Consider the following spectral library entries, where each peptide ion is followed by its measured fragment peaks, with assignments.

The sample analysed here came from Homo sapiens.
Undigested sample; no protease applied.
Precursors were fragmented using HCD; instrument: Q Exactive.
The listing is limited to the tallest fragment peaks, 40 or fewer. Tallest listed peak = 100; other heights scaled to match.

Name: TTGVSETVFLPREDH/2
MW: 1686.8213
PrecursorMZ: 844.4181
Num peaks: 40
122.081 29
129.102 21
130.086 10
133.086 100
135.090 10
137.059 12
155.070 35
156.076 29 y1
175.107 11 a2
177.112 29
185.091 12 b2-H2O
199.096 20
203.102 24 b2
217.082 10 int. SE
239.149 10
242.113 44 b3-H2O
243.122 24
260.124 36 b3
287.149 16
300.119 9 int. SET-H2O
318.131 11 int. SET
331.201 32
359.193 11 b4
498.233 10 int. PRED
516.241 14
539.245 9
653.299 80 y5
658.306 11 b7-H2O
758.382 14
766.382 40 y6
776.392 15
913.452 74 y7
1012.522 25 y8
1113.567 43 y9
1174.576 13
1192.586 10
1242.611 17 y10
1311.636 10 y11-H2O
1329.644 53 y11
1485.733 12 y13
Certainty: confident

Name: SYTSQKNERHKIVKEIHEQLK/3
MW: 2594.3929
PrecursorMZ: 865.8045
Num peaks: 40
184.170 71
223.107 84 a2
251.103 31 b2
260.196 21 y2
388.257 21 y3
517.296 21 y4
579.304 34
654.354 26 y5
680.340 77 b11++
712.451 21
727.875 32 b12-H2O++
728.374 34 b12-NH3++
736.884 31 b12++
737.383 39 b12++ iso1
767.435 23 y6
772.416 25
779.405 39
782.438 29 y19+++
786.418 39 b13++
793.430 38
793.921 30
802.431 33
811.429 32
817.104 53
817.434 99
845.472 28
857.967 64
859.797 51 precursor-H2O+++
860.131 100 precursor-NH3+++
896.482 32 y7
945.079 21
951.042 22 y15++
1024.576 31 y8
1040.058 21 b17++
1104.574 25 b18++
1122.638 29 y18++
1123.124 26
1123.640 58 y9
1173.156 30 y19++
1236.733 31 y10
Certainty: confident

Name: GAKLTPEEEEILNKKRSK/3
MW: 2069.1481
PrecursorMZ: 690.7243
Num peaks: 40
147.113 9 y1
173.128 17
184.169 31
197.164 9
201.123 9
207.113 11
239.150 8 b3-H2O
257.160 12 b3
352.234 27 b4-H2O
356.145 7 int. PEE
370.244 38 b4
390.245 10 y3
471.293 13 b5
518.341 15 y4
601.875 8
642.052 12
646.441 7 y5
648.039 18 y16+++
684.758 9
685.053 19 precursor-NH3+++
687.393 7 y11++
736.389 19
760.479 17 y6
786.918 10
791.438 13 y13-H2O++
791.924 17 y13-NH3++
798.471 7
800.437 100 y13++
828.945 7
829.448 9
841.954 18 y14-H2O++
850.959 74 y14++
873.555 18 y7
898.496 10 y15-H2O++
907.503 48 y15++
979.471 8
986.641 7 y8
1084.516 8 b10
1115.701 7 y9
1244.739 7 y10
Certainty: confident

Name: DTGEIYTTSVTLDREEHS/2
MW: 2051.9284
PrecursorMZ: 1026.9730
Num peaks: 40
168.065 23
187.071 17 int. GE
189.086 12 a2
204.086 40
217.082 30 b2
225.098 11 y2-H2O
243.109 37 y2
256.093 22 b3-H2O
288.119 21 int. TGE
300.154 15 int. GEI
375.151 17 a4
385.134 21 b4-H2O
403.147 100 b4
424.601 11
488.243 14
516.233 26 b5
657.299 33 y5
679.300 13 b6
769.357 25 y13++
825.910 13 y14++
863.390 13 b8-H2O
885.412 18 y7
903.970 29
904.483 21
969.451 22 y17++
986.463 70 y8
987.450 22
1008.981 13
1017.959 14 precursor-H2O++
1018.470 29 precursor-NH3++
1038.527 12
1085.516 23 y9
1172.555 52 y10
1273.600 67 y11
1299.247 13
1302.073 12
1374.647 94 y12
1537.709 89 y13
1650.823 17 y14
1810.809 19 b16
Certainty: confident